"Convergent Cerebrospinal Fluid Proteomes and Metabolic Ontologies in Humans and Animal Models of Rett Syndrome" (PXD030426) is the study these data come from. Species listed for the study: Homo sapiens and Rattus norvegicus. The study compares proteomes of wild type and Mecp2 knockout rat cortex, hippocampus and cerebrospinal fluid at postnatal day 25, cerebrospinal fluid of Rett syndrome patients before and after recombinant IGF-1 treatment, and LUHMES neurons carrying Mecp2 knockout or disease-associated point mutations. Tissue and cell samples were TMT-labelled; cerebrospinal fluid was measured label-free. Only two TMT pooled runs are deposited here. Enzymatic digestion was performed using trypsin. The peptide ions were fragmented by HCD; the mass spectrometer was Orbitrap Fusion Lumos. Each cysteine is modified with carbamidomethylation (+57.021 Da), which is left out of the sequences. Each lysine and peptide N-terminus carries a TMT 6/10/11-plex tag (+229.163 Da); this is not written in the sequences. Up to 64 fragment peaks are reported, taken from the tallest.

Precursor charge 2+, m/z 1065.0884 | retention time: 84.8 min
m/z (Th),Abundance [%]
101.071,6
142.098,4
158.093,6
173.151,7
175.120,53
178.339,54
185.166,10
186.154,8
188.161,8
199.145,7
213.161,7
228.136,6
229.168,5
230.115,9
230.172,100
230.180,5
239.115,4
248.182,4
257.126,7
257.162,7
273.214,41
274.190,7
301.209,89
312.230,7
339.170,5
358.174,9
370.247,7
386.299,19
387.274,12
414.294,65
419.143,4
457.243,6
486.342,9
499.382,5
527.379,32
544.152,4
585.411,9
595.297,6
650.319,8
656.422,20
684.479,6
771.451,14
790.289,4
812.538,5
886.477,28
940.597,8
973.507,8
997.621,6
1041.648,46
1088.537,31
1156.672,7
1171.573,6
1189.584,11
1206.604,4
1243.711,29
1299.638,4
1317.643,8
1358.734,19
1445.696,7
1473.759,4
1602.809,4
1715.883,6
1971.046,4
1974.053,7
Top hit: ALLEDDSDTQQVVVLVR
Probability: 0.99
Calculated monoisotopic mass: 2128.1579 Da | Precursor error: +2.1 ppm | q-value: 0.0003 | Observed mass: 2128.162 Da | Residues whose order the peaks leave open: none
Fragment matches:
m/z 175.120: y1
m/z 274.190: y2
m/z 387.274: y3
m/z 486.342: y4
m/z 585.411: y5
m/z 684.479: y6
m/z 812.538: y7
m/z 940.597: y8
m/z 1041.648: y9
m/z 1156.672: y10
m/z 1243.711: y11
m/z 1358.734: y12
m/z 1473.759: y13
m/z 1602.809: y14
m/z 1715.883: y15
m/z 301.209: b1
m/z 414.294: b2
m/z 527.379: b3
m/z 656.422: b4
m/z 771.451: b5
m/z 886.477: b6
m/z 973.507: b7
m/z 1088.537: b8
m/z 1189.584: b9
m/z 1317.643: b10
m/z 1445.696: b11
m/z 158.093: y1-NH3
m/z 257.162: y2-NH3
m/z 370.247: y3-NH3
m/z 1171.573: b9-H2O
m/z 1299.638: b10-H2O
m/z 273.214: a1
m/z 386.299: a2
m/z 499.382: a3
m/z 185.166: VL-CO internal
m/z 199.145: VV internal
m/z 213.161: VL internal
m/z 228.136: QV internal
m/z 230.115: TQ internal
m/z 257.126: QQ internal
m/z 312.230: VVL internal
m/z 358.174: TQQ internal
m/z 419.143: DSDT internal
m/z 457.243: TQQV internal
m/z 101.071: immonium Q
m/z 230.172: whole tag